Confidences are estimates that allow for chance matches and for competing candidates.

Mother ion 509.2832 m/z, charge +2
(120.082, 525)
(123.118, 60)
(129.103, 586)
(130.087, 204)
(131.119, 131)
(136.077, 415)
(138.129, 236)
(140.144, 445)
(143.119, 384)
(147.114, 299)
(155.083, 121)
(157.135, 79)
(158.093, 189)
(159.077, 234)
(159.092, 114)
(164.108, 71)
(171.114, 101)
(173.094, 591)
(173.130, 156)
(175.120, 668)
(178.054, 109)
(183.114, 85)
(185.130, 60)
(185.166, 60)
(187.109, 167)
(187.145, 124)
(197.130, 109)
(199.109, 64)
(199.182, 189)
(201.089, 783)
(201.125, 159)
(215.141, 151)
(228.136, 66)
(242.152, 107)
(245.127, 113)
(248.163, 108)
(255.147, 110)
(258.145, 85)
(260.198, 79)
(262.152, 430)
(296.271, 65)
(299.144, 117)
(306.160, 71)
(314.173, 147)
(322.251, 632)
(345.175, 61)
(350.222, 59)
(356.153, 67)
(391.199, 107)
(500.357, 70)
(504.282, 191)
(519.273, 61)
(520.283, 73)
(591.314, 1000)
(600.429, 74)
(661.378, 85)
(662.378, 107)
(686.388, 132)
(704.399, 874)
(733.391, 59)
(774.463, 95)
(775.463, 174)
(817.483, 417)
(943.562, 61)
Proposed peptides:
#1 AEILSLESR (confidence 0.99)
Modifications: none | Mass error: +1.6 ppm | Bond coverage: 7 of 8 | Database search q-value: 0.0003 | Source protein: RING finger protein 214 (RNF214, Q8ND24) | Position in protein: 351-359 | Organism: Homo sapiens | Order not shown by the fragments: A1-E2
Explained peaks:
y1-NH3	158.093
a2	173.094
int(LS-CO)	173.130
y1	175.120
int(LS-H2O)	183.114
b2	201.089
int(LS)	201.125
y2-NH3	245.127
y2	262.152
b3	314.173
y3	391.199
y4	504.282
y5	591.314
y6-H2O	686.388
y6	704.399
y7	817.483

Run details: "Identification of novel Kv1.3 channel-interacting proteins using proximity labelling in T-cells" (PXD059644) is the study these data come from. Species sampled: Homo sapiens. The sample: strain: Jurkat clone E6-1; material: cells; medium: RPMI-1640 with 10% FBS. The digest was prepared with trypsin. Instrument used: Q Exactive. Processing: isotope clusters collapsed and converted to charge 1; other peaks left as measured.